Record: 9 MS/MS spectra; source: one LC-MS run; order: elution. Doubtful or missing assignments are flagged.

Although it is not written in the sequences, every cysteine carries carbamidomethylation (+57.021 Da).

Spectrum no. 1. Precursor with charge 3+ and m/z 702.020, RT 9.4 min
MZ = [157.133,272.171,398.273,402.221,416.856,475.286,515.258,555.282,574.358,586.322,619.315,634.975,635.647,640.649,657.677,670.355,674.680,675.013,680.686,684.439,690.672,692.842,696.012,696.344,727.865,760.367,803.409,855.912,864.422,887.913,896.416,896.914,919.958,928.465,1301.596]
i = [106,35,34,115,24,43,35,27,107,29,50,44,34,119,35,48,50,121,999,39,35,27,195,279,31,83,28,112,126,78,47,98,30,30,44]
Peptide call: ALKGTDDM(ox)RAPEHTHRPR
Confidence in the match: 0.60
Annotated peaks:
  272.17 y2
  402.22 y6(2+)
  896.42 y15(2+)
  640.65 y16(3+)
  586.32 b6
  864.42 y15-64(2+)
  157.13 a2
  680.69 prec-64(3+)
  696.01 prec-18(3+)
  696.34 prec-17(3+)
  896.91 y15(2+) M+1

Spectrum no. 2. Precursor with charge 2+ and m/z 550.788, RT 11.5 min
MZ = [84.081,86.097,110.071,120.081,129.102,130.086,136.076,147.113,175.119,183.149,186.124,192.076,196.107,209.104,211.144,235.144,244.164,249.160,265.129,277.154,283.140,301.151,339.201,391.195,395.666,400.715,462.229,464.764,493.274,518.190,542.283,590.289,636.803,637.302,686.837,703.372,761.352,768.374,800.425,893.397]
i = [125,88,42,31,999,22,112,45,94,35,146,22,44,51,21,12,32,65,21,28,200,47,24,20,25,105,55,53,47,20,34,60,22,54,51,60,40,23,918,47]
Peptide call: DGKPLQASER
Confidence in the match: 0.99
Annotated peaks:
  175.12 y1
  391.20 y3
  462.23 y4
  590.29 y5
  703.37 y6
  800.43 y7
  400.72 y7(2+)
  464.76 y8(2+)
  493.27 y9(2+)
  301.15 b3
  283.14 b3-18
  183.15 internal PL-28
  186.12 internal GK
  211.14 internal PL
  339.20 internal PLQ
  84.08 imm K-17
  86.10 imm L/I

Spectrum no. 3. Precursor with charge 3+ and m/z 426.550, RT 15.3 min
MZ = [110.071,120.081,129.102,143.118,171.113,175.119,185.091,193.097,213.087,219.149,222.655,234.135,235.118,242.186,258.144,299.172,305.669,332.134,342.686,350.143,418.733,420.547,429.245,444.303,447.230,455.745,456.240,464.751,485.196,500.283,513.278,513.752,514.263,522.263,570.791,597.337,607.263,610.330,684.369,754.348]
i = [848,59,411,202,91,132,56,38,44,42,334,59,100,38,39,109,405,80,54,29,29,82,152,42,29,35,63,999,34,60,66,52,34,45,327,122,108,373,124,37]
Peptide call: HPDPNASDLRR
Confidence in the match: 0.99
Annotated peaks:
  175.12 y1
  444.30 y3
  222.66 y3(2+)
  464.75 y8(2+)
  522.26 y9(2+)
  570.79 y10(2+)
  235.12 b2
  350.14 b3
  455.75 y8-18(2+)
  456.24 y8-17(2+)
  513.75 y9-17(2+)
  332.13 b3-18
  420.55 prec-18(3+)
  185.09 internal PD-28
  213.09 internal PD
  485.20 internal PNASD
  110.07 imm H

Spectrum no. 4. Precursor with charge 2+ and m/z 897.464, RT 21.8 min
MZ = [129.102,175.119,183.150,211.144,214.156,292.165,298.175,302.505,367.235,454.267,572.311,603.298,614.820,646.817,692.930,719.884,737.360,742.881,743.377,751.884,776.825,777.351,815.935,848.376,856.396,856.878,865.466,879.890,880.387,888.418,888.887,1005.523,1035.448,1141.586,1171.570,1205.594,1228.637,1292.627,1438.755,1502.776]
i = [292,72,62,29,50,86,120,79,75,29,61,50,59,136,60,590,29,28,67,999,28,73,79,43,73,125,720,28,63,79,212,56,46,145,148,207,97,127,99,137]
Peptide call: YKPISPNKETLNSM(ox)R
Confidence in the match: 0.90
Annotated peaks:
  175.12 y1
  737.36 y6
  1205.59 y10
  603.30 y10(2+)
  1292.63 y11
  646.82 y11(2+)
  1502.78 y13
  751.88 y13(2+)
  815.94 y14(2+)
  292.17 b2
  614.82 y11-64(2+)
  1438.76 y13-64
  719.88 y13-64(2+)
  742.88 y13-18(2+)
  743.38 y13-17(2+)
  572.31 b5-17
  1141.59 b10-17
  865.47 prec-64(2+)
  298.18 internal PIS

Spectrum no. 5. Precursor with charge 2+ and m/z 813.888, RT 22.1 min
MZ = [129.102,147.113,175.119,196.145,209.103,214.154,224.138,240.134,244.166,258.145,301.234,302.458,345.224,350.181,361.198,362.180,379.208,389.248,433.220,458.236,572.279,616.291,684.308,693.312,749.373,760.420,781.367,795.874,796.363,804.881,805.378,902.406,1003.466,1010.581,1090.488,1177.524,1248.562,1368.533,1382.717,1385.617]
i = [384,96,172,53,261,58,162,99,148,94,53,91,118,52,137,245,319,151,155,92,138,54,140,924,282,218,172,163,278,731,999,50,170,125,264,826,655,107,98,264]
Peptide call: QLHASSTCGLNGPER
Confidence in the match: 0.99
Annotated peaks:
  175.12 y1
  458.24 y4
  572.28 y5
  902.41 y8
  1003.47 y9
  1090.49 y10
  1177.52 y11
  1248.56 y12
  1385.62 y13
  693.31 y13(2+)
  379.21 b3
  684.31 y13-18(2+)
  224.14 b2-18
  361.20 b3-18
  362.18 b3-17
  433.22 b4-17
  214.15 a2
  804.88 prec-18(2+)
  805.38 prec-17(2+)
  209.10 internal HA

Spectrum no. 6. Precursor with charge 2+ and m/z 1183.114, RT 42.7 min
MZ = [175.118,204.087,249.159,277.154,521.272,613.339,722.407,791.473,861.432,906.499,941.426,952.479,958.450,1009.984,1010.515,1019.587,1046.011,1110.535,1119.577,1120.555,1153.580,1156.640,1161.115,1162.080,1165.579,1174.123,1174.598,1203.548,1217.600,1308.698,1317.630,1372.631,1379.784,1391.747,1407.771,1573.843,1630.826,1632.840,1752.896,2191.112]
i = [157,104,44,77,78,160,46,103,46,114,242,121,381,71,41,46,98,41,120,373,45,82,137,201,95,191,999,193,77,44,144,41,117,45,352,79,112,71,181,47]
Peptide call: NALSARPITGQQAVPGAANMQNR
Confidence in the match: 0.60
Annotated peaks:
  175.12 y1
  958.45 y9
  613.34 b6
  1308.70 b13
  1407.77 b14
  2191.11 b22
  941.43 y9-17
  1174.60 prec-17(2+)
Likely interfering peptide: YLADNTDTSQTHIDKFQQLK, 2+, precursor 1183.58. Ions: b2 277.15, y6 791.47, y7 906.50, y8 1019.59, y9 1156.64

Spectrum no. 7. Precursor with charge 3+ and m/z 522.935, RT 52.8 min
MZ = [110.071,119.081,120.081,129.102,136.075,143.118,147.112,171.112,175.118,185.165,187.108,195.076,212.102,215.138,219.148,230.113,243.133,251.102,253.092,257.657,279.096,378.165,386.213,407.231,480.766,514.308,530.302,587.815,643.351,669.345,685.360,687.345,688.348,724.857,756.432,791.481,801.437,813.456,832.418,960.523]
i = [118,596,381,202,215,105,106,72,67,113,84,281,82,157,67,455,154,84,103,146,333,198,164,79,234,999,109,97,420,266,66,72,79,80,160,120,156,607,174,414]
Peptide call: TQYDVFGLEPNRK
Confidence in the match: 0.99
Annotated peaks:
  147.11 y1
  514.31 y4
  257.66 y4(2+)
  643.35 y5
  756.43 y6
  813.46 y7
  407.23 y7(2+)
  960.52 y8
  480.77 y8(2+)
  530.30 y9(2+)
  587.82 y10(2+)
  669.35 y11(2+)
  230.11 b2
  129.10 y1-18
  724.86 y12-17(2+)
  212.10 b2-18
  143.12 internal GL-28
  171.11 internal GL
  215.14 internal LE-28
  243.13 internal LE
  251.10 internal YD-28
  279.10 internal YD
  378.17 internal YDV
  120.08 imm F
  136.08 imm Y

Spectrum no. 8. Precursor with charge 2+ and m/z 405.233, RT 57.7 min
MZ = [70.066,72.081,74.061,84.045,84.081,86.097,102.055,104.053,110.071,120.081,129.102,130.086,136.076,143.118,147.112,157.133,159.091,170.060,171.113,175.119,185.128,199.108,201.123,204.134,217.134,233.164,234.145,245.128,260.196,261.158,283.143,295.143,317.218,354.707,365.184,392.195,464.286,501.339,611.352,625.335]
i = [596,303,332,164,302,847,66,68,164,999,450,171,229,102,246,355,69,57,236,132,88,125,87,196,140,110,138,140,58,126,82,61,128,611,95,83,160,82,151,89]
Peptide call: TPFFLGK
Confidence in the match: 0.99
Annotated peaks:
  147.11 y1
  204.13 y2
  317.22 y3
  464.29 y4
  611.35 y5
  354.71 y6(2+)
  199.11 b2
  129.10 y1-18
  130.09 y1-17
  74.06 a1
  171.11 a2
  217.13 internal PF-28
  233.16 internal FL-28
  245.13 internal PF
  261.16 internal FL
  295.14 internal FF
  392.20 internal PFF
  70.07 imm P
  84.08 imm K-17
  86.10 imm L/I
  120.08 imm F

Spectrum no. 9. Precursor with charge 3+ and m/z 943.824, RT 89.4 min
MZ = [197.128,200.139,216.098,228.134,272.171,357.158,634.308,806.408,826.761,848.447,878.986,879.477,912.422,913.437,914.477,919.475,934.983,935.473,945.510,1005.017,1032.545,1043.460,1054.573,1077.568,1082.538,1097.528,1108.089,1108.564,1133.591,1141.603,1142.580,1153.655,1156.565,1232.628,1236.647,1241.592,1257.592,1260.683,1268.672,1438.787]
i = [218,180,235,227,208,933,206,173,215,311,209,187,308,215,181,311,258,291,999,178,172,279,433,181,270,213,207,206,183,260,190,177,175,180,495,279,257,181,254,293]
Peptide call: FGFPVGAATLSDEVGIDVGSHISVDLVK
Confidence in the match: 0.90
Annotated peaks:
  1054.57 y10
  1153.66 y11
  1268.67 y12
  1438.79 y14
  934.98 y18(2+)
  1077.57 y21(2+)
  1141.60 y23(2+)
  848.45 b9

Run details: The sample material stems from Nasonia vitripennis. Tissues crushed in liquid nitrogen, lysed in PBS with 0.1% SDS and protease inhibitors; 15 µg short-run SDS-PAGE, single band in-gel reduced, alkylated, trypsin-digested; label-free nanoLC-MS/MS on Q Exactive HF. Digestion enzyme: trypsin. The instrument was Q Exactive HF.